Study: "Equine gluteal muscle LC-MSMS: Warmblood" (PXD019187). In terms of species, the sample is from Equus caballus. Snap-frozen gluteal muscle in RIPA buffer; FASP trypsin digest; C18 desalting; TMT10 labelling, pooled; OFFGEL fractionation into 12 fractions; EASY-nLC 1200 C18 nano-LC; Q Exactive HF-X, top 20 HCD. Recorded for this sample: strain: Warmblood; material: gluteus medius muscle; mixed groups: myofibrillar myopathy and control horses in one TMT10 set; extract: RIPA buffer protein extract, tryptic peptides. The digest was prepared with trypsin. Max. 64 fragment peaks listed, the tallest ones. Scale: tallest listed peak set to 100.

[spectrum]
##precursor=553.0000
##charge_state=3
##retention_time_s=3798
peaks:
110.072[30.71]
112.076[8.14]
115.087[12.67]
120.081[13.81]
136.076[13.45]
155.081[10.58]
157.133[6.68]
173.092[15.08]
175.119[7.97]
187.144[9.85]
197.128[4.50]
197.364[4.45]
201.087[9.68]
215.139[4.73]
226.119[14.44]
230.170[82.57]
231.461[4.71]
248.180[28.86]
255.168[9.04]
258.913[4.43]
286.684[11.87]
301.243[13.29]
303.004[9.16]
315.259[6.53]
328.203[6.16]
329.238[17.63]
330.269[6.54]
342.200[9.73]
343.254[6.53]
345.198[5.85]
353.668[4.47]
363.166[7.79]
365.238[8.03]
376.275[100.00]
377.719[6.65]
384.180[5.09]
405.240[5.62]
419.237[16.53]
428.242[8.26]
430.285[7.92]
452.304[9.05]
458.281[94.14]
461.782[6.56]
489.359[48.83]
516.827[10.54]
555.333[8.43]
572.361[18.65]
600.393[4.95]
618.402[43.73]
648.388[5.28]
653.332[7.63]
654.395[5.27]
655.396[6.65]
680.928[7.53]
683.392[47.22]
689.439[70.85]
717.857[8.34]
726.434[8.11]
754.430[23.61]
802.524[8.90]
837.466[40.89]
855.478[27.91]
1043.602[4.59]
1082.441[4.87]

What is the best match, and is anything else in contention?
* [TMT6plex]-VEPQATIAEIK[TMT6plex] - 0.99

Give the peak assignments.
y(1) 376.275
b(2) 458.281
whole tag 230.170
y(4) 689.439
y(2) 489.359
b(4) 683.392
y(3) 618.402
b(6)-H2O 837.466
b(6) 855.478
b(5) 754.430
b(1) 329.238
internal AT 173.092
internal PQ 226.119
a(1) 301.243
internal AT-H2O 155.081
internal TI-CO 187.144
internal AE 201.087
y(5) 802.524
b(3) 555.333
a(5) 726.434
a(2) 430.285
a(4) 655.396
y(3)-H2O 600.393
internal TI 215.139
internal TI-H2O 197.128

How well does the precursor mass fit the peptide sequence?
The computed m/z is 553.0027; the error is therefore -4.9 ppm.

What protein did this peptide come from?
Very-long-chain enoyl-CoA reductase (TECR, F7A8M7), residues 84 to 94.